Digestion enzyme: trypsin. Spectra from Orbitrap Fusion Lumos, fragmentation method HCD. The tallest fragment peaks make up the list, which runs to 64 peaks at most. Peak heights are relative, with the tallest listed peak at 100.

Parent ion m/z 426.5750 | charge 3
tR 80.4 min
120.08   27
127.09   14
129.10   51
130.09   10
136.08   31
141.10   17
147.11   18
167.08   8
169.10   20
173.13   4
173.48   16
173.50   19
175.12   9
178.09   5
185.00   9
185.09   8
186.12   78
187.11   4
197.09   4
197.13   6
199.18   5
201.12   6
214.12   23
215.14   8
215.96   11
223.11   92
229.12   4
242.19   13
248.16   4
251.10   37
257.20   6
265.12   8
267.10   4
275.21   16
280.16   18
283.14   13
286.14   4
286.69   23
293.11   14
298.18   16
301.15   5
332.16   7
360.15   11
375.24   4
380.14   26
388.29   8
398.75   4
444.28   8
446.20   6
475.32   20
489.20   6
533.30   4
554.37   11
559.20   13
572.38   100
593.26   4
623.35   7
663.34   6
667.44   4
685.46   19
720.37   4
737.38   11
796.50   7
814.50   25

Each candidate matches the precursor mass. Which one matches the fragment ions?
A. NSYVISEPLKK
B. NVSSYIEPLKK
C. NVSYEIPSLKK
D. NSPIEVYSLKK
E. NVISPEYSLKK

Answer: C
Tally of matched b and y ions: 4 for A, 5 for B, 11 for C, 4 for D and 5 for E.

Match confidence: 99%
What each peak is: 572.38 y5 | 223.11 internal-SY-CO | 186.12 a2 | 129.10 y1-H2O | 251.10 internal-SY | 136.08 imm(Y) | 380.14 internal-SYE | 814.50 y7 | 286.69 y5++ | 214.12 b2 | 475.32 y4 | 169.10 internal-VS-H2O | 685.46 y6 | 280.16 internal-IPS-H2O | 147.11 y1 | 298.18 internal-IPS | 275.21 y2 | 293.11 internal-YE | 283.14 b3-H2O | 242.19 internal-LK | 554.37 y5-H2O | 130.09 y1-NH3 | 167.08 internal-PS-H2O | 265.12 internal-YE-CO | 388.29 y3 | 185.09 internal-PS | 796.50 y7-H2O | 201.12 internal-SL | 446.20 b4-H2O | 257.20 y2-H2O | 301.15 b3 | 173.13 internal-SL-CO | 187.11 internal-VS | 398.75 y7-H2O++ | 197.09 b2-NH3 | 593.26 b5 | 667.44 y6-H2O